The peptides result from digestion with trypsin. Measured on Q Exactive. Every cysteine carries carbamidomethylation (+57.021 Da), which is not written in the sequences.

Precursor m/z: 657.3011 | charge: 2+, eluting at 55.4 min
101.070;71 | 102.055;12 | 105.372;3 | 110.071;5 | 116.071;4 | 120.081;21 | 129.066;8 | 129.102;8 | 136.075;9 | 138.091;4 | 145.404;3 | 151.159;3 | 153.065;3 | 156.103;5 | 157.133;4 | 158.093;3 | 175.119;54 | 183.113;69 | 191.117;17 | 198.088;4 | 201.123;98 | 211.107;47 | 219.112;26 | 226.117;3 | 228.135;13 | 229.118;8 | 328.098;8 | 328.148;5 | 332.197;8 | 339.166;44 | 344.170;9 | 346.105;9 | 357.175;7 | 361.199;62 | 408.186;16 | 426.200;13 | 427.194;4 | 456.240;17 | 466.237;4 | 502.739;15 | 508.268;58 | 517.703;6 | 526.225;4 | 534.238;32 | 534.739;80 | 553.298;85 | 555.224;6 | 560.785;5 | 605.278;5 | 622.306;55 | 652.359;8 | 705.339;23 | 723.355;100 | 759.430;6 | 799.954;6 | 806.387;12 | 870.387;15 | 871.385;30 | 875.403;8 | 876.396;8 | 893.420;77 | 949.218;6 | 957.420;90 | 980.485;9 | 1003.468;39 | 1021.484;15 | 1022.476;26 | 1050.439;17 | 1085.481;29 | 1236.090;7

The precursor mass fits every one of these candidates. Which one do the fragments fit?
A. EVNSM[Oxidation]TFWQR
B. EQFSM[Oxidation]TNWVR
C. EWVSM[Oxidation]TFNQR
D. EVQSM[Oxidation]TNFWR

Candidate D.

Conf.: 99%
Identified fragments:
  101.070 imm. Q
  102.055 a1
  120.081 imm. F
  158.093 y1-17
  175.119 y1
  201.123 a2
  211.107 b2-18
  228.135 internal VQ
  229.118 b2
  339.166 b3-18
  344.170 y2-17
  357.175 b3
  361.199 y2
  426.200 b4-18
  508.268 y3
  534.238 y8-18^2
  534.739 y8-17^2
  605.278 y4-17
  622.306 y4
  705.339 y5-18
  723.355 y5
  806.387 y6-64
  870.387 y6
  893.420 y7-64
  957.420 y7
  1021.484 y8-64
  1085.481 y8